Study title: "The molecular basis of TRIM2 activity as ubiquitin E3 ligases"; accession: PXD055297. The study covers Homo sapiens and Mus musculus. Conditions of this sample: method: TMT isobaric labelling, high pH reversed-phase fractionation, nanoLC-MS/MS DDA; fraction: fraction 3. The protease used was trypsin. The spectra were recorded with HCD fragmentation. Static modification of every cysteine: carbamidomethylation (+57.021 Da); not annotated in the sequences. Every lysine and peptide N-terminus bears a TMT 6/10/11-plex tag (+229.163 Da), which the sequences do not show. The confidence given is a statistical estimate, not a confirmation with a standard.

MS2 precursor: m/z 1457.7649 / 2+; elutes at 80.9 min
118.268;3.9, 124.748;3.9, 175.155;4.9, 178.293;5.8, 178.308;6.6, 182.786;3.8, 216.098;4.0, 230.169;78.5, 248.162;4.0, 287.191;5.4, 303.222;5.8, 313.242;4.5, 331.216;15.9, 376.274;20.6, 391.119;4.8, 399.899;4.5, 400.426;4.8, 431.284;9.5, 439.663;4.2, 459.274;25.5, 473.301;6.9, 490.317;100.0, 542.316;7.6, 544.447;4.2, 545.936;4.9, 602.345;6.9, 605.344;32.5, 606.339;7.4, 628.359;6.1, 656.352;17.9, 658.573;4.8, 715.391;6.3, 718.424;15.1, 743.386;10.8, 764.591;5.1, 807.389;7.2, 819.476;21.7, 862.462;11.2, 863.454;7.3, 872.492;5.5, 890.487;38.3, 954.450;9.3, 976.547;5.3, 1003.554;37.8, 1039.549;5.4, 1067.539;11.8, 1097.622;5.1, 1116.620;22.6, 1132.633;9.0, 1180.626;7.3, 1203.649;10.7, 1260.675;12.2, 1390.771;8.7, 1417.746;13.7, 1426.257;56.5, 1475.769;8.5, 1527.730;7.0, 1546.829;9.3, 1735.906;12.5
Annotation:
216.098 internal SQ
230.169 cleaved tag
303.222 a1
331.216 b1
376.274 y1
431.284 a2
459.274 b2
490.317 y2
605.344 y3
656.352 b4-CH4SO
718.424 y4
743.386 b5-CH4SO
807.389 b5
819.476 y5
872.492 y6-H2O
954.450 b6
1067.539 b7
1116.620 b8-CH4SO
1132.633 y8
1180.626 b8
1203.649 b9-CH4SO
1260.675 y9
1475.769 y11
1546.829 y12
Match: TQM[Oxidation]NSFLLSTASQQEIATLDNK
Confidence in the match: 99%
Chemical formula: C119[13C]8H210N30[15N]2O43S
Precursor mass error: -0.2 ppm
Explained intensity: 59%
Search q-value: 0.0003